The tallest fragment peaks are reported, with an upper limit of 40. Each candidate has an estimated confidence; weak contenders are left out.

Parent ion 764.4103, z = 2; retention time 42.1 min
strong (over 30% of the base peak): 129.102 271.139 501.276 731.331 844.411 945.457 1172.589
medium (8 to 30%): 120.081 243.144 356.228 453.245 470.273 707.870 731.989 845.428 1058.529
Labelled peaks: b2 356.228; b3-NH3 453.245; b3 470.273; y5 501.276; y12 2+ 707.870; y7 731.331; y8 844.411; y9 945.457; y10 1058.529; y11 1172.589
Hits:
- LK[GG]NITLDDASAPR, 99%
Modifications: a diglycine remnant of ubiquitin on K2
Molecular formula: C64H110N20O23
Error: +0.5 ppm
Bond coverage: 7 of 12
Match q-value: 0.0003
From protein: Cold shock domain-containing protein E1 (Csde1, Q91W50)
Protein positions: 757-769
Taxon: Mus musculus
Precursor neutral mass: 1526.806 Da

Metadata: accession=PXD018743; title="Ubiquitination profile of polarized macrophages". The origin of the sample is Mus musculus. Experimental condition: material: macrophages; treatment: interleukin-4; extract: K-ε-GG ubiquitin remnant peptide enrichment. Protease used: trypsin. Instrument: Q Exactive; fragmentation: HCD.